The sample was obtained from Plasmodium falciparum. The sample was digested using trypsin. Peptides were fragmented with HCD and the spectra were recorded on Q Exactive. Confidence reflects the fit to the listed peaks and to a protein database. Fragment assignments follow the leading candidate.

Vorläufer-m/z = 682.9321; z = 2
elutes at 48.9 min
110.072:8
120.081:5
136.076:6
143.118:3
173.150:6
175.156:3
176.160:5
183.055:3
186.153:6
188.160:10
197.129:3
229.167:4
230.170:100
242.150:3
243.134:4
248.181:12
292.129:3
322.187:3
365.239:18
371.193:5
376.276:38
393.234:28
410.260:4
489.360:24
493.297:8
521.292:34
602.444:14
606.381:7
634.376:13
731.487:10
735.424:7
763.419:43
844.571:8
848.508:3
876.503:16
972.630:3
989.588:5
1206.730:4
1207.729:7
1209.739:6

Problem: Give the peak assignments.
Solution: 136.076 [immonium Y], 230.170 [cleaved tag], 242.150 [internal QL], 243.134 [internal LE], 365.239 [a1], 371.193 [internal QLE], 376.276 [y1], 393.234 [b1], 489.360 [y2], 493.297 [a2], 521.292 [b2], 602.444 [y3], 606.381 [a3], 634.376 [b3], 731.487 [y4], 735.424 [a4], 763.419 [b4], 844.571 [y5], 848.508 [a5], 876.503 [b5], 972.630 [y6], 989.588 [b6]

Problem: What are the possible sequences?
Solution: (+229.16)-YQLEIIK(+229.16)
ID confidence: 0.99

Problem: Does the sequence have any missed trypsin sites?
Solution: Missed sites: 0.